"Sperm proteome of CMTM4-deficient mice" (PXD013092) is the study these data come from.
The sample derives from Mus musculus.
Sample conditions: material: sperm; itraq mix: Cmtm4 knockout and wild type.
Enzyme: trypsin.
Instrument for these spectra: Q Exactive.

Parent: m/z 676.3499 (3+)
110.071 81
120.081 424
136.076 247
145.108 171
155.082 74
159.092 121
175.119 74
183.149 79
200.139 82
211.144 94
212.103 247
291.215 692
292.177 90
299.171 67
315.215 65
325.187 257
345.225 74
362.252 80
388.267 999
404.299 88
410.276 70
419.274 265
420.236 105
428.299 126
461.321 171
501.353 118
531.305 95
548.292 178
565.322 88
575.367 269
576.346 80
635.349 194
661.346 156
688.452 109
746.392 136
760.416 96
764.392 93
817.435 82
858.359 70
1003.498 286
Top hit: [+144.1021]-SLWSQAADLFESEGAK[+144.1021]
Confidence in the match: very high
Theoretical neutral mass: 2026.0251 Da; Precursor error: +1.4 ppm; Cleavages seen: 10 of 15; Precursor neutral mass: 2026.028 Da; Residues whose order the peaks leave open: S1-L2, S4-Q5, A7-D8, L9-F10, S12-E13
Ion assignments:
- immonium F, 120.081
- tag ion, 145.108
- immonium W, 159.092
- y1, 291.215
- b2, 345.225
- y2, 362.252
- y3, 419.274
- b3, 531.305
- y5, 635.349
- b5, 746.392
- y6, 764.392
- b6, 817.435
- b8, 1003.498